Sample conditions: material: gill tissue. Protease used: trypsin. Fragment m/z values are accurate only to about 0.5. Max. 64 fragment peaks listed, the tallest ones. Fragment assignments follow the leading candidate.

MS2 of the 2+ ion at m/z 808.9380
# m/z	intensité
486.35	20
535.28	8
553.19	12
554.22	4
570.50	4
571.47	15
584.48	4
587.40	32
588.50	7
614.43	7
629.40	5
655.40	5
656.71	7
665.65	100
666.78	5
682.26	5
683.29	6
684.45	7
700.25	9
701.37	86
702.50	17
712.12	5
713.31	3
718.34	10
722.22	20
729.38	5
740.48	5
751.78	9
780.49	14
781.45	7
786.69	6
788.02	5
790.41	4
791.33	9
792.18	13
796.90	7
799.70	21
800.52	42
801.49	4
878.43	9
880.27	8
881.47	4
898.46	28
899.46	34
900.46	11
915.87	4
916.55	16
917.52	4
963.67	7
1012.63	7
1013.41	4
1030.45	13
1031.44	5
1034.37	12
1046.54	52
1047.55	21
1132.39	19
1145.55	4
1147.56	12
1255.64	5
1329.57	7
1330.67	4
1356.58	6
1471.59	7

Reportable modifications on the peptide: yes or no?
No.

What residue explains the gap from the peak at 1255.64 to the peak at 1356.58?
The match is threonine (T): gap 100.94, residue mass 101.05.

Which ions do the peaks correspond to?
587.40 -> y5, 701.37 -> y6 +N, 899.46 -> y8 +VV, 1046.54 -> y9 +F, 1145.55 -> y10 +V, 665.65 -> y12^2 +PS, 722.22 -> y13^2 +L, 571.47 -> b6, 718.34 -> b7 +F, 916.55 -> b9 +VV, 1030.45 -> b10 +N, 1255.64 -> b12 +PQ, 1356.58 -> b13 +T, 683.29 -> y6-H2O, 553.19 -> b6-H2O, 898.46 -> b9-H2O, 1012.63 -> b10-H2O, 799.70 -> precursor-H2O^2, 554.22 -> b6-H2O 13C, 588.50 -> y5 13C, 702.50 -> y6 13C, 900.46 -> y8 13C, 917.52 -> b9 13C, 1031.44 -> b10 13C, 1047.55 -> y9 13C

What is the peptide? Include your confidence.
SSLPSVFVVNPQTNK
Conf.: firm, 99%
Also possible: none found

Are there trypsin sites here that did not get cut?
Zero.

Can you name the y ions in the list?
y5, y6, y8, y9, y10, y12 and y13.

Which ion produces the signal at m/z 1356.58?
The peak at m/z 1356.58 belongs to b13, i.e. the first 13 residues (SSLPSVFVVNPQT), charge 1+.

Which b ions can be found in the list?
b6, b7, b9, b10, b12 and b13.